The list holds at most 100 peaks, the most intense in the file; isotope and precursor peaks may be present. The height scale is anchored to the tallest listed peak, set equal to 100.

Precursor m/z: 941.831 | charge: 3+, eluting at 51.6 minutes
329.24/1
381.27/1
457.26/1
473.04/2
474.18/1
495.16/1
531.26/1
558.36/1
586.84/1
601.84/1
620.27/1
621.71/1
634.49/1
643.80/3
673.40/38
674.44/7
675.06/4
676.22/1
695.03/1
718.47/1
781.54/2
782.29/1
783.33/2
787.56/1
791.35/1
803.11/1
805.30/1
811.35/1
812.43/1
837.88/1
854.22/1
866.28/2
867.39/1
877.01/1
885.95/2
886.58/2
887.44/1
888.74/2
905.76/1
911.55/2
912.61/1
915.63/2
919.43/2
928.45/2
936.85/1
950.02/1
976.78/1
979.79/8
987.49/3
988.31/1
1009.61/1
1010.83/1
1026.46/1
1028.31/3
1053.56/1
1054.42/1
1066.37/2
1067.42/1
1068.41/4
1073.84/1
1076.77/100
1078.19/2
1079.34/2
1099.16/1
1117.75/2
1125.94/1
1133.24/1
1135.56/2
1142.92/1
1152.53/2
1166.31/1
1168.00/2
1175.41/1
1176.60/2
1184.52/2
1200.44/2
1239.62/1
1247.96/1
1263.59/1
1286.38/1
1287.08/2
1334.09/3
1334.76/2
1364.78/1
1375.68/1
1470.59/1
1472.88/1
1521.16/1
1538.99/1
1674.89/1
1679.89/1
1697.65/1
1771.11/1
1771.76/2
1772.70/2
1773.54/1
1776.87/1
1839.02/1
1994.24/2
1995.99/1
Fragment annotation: -
Putative IDs: no confident match
Observed mass: 2822.471 Da

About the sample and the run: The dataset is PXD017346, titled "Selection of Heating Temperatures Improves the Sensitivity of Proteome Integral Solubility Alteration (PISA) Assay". Organism of origin: Homo sapiens. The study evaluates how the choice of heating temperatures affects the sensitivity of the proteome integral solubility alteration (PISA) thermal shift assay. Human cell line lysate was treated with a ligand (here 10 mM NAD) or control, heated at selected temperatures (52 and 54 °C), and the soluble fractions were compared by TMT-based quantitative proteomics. Experimental condition: material: cell line lysate. Proteolysis was carried out with trypsin. How were the spectra acquired? On Orbitrap Fusion, using CID. Fragments were measured at unit resolution, so match them within 0.5 m/z.